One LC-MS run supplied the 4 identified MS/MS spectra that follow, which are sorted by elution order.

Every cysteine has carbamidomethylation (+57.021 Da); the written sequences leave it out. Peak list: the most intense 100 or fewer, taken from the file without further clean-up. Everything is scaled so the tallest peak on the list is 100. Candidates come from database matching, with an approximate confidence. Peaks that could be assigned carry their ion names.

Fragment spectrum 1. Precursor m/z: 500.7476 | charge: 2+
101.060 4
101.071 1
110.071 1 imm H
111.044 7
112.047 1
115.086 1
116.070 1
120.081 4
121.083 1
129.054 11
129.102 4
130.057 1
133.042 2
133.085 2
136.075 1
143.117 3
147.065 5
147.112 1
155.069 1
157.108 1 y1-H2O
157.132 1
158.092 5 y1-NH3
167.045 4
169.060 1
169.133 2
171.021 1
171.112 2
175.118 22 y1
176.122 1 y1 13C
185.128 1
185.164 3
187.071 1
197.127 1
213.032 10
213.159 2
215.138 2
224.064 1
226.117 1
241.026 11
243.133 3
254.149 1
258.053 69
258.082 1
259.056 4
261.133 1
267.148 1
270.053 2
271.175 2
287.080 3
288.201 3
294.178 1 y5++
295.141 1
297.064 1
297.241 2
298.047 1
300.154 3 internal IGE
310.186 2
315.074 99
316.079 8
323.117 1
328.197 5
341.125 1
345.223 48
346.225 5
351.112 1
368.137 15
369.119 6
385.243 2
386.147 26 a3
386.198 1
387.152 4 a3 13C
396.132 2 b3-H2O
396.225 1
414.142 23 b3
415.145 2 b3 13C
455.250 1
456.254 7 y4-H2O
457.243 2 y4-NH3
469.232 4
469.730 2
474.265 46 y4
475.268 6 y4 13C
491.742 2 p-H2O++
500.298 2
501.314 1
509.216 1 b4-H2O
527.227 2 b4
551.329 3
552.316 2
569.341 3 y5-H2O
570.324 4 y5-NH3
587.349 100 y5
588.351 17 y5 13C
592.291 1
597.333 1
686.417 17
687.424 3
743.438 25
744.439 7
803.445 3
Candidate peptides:
* M(ox)HEIIGER (highly likely, 85%)
Calculated monoisotopic mass: 999.4808 Da

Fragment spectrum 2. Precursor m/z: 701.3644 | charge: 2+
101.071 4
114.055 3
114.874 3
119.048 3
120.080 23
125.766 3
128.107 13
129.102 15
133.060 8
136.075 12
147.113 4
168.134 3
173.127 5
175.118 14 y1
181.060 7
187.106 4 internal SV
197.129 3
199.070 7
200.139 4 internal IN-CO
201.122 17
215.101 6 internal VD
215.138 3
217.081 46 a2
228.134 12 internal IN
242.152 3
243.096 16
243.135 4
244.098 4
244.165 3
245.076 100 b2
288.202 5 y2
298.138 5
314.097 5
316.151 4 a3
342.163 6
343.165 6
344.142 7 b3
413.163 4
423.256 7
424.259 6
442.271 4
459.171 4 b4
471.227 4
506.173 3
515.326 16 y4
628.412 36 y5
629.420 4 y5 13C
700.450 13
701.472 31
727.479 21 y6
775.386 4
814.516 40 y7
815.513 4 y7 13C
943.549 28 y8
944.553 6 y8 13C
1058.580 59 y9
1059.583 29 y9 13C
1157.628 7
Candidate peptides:
* DEVDESVINILR (almost certain, 99%)
Calculated monoisotopic mass: 1400.7147 Da; Taxon: Dictyostelium discoideum

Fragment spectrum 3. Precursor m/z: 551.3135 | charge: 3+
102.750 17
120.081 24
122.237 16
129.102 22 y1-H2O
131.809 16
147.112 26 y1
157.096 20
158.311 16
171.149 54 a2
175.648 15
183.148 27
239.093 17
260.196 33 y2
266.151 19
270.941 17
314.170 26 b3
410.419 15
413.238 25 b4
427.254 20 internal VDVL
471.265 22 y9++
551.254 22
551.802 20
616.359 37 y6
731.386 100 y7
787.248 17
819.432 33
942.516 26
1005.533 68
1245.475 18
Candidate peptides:
* VVDVLGQPIDGLGELK (highly likely, 90%)
Calculated monoisotopic mass: 1650.9192 Da; Taxon: Dictyostelium discoideum

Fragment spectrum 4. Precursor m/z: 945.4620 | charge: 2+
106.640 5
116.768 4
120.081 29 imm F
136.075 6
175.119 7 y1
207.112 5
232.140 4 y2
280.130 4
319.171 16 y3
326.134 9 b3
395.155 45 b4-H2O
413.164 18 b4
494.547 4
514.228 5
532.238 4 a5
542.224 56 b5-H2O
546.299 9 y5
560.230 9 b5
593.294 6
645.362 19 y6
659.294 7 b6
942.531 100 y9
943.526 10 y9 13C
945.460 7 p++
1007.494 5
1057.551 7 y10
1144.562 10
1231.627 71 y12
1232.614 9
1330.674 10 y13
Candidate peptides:
* (pyro)-QDVSFVSSDPSIVNLSGR (almost certain, 99%)
Calculated monoisotopic mass: 1888.9167 Da; Taxon: Dictyostelium discoideum

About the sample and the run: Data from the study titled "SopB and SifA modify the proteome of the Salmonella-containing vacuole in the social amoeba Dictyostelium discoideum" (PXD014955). Species listed for the study: Dictyostelium discoideum and Salmonella enterica subsp. enterica serovar Typhimurium str. 14028S. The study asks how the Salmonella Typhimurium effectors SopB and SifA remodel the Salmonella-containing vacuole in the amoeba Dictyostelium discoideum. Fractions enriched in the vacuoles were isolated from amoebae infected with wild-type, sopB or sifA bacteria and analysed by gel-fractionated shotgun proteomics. Experimental condition: fraction: gel slice 2. The sample was digested using trypsin. The instrument in this experiment was Q Exactive; ions were fragmented by HCD.